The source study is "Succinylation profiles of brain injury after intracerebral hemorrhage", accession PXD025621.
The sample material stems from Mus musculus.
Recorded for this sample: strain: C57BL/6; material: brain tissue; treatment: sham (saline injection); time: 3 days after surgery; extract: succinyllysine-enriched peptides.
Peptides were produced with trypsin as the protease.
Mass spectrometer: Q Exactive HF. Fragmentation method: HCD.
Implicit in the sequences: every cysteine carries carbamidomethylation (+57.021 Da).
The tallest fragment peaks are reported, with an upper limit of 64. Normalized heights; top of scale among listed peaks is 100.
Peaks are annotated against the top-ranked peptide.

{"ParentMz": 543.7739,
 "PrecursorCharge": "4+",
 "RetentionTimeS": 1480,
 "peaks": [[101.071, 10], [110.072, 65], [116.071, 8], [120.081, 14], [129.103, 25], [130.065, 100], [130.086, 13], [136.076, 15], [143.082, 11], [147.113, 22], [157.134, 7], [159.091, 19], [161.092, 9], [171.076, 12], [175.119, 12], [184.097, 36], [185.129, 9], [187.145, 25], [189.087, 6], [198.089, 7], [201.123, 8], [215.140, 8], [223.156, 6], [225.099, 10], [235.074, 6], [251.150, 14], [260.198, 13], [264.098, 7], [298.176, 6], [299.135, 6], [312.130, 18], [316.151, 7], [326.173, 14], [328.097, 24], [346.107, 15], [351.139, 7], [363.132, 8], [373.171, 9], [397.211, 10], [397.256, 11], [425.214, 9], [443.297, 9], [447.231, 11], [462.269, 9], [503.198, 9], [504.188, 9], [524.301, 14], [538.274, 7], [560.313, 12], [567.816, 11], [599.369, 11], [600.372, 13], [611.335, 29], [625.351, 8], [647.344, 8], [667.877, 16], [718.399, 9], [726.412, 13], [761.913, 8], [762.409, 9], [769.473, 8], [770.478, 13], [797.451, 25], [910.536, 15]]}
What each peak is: 147.113 y1 +K, 260.198 y2 +L, 397.256 y3 +H, 726.412 y5 +TK[+100.0160], 797.451 y6 +A, 910.536 y7 +L, 524.301 y8++ +H, 567.816 y9++ +S, 611.335 y10++ +S, 667.877 y11++ +I, 718.399 y12++ +T, 761.913 y13++ +S, 363.132 b3 +QSM[+15.9949], 129.103 y1-H2O, 130.086 y1-NH3, 198.089 b2-H2O, 299.135 b3-CH4SO, 346.107 b3-NH3, 101.071 a1, 312.130 internal SSH, 425.214 internal ISSH, 110.072 H immonium, 159.091 W immonium, 762.409 y13++ M+1
Assignment: QSM[+15.9949]WTSTISSHLATK[+100.0160]HLK
Assignment confidence: confident, 99%
Not ruled out: n/a
Mods: oxidation on M3 and succinylation on K15; Matched intensity: 42%; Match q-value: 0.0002; From protein: Dihydropteridine reductase (Qdpr, Q8BVI4); Observed mass: 2171.066 Da; Order not fixed by the main ion series: Q1-M3, W4-T5, T14-K15